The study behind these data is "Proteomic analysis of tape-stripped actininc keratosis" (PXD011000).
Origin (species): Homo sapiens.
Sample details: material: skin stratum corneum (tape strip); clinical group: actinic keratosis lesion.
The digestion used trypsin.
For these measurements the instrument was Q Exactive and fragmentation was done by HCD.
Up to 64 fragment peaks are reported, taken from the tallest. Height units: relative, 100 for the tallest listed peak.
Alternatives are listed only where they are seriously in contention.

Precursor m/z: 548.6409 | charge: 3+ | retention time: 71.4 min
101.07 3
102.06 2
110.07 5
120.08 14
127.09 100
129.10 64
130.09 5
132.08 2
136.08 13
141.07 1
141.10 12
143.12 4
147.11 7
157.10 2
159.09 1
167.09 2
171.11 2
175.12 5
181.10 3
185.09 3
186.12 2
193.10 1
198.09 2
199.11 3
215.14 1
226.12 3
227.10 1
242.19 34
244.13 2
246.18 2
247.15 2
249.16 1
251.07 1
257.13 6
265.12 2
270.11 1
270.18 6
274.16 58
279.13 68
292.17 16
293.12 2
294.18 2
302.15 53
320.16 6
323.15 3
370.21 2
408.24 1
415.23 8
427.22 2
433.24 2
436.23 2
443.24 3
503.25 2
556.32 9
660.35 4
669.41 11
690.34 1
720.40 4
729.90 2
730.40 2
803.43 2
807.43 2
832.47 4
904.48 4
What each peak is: 102.06 is imm E | 120.08 is imm F | 129.10 is y1-18 | 130.09 is y1-17 | 147.11 is y1 | 186.12 is b1 | 246.18 is y2 | 249.16 is b4(2+) | 720.40 is y6 | 729.90 is y13(2+) | 730.40 is y13(2+) 13C | 807.43 is y7 | 904.48 is y8
Candidate: [Carbamidomethyl]-KPTLDKPSPETFVK
How sure: doubtful
Observed mass: 1642.901 Da